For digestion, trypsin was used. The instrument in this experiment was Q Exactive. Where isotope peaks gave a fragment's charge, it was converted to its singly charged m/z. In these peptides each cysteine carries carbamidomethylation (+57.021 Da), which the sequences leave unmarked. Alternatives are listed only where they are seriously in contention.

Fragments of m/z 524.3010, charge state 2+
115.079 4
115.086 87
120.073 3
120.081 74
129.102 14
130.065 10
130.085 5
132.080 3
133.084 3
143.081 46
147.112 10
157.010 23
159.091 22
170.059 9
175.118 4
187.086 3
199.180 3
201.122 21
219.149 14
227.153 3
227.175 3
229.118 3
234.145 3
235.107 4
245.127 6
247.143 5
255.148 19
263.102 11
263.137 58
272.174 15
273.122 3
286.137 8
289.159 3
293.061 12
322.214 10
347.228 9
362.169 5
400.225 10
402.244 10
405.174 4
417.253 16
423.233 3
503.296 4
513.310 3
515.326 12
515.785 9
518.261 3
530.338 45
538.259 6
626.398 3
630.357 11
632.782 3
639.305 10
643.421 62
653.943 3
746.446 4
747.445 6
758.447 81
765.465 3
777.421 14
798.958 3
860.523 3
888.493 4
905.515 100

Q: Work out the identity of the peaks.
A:
ion	m/z
y1 +K	147.11
y3 +NR	417.25
y4 +L	530.34
y5 +L	643.42
y5^2	322.21
y6 +D	758.45
y7 +F	905.52
b1 +[Carbamyl]-V	143.08
b3 +FD	405.17
b4 +L	518.26
y1-H2O	129.10
y1-NH3	130.09
y3-NH3	400.23
y4-NH3	513.31
y5-NH3	626.40
y7-NH3	888.49
a1	115.09
precursor-NH3^2	515.79
int. LL-CO	199.18
int. DL-CO	201.12
int. LL	227.18
int. DL	229.12
int. FD-CO	235.11
int. FD	263.10
immonium F	120.08

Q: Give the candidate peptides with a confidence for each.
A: [Carbamyl]-VFDLLNRK
ID confidence: fairly confident, 90%

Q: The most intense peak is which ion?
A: The peak at m/z 905.515 is the ion y7, which here means the last 7 residues (FDLLNRK), charge 1+.

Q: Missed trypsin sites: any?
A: The enzyme failed to cut after R7, giving a count of 1.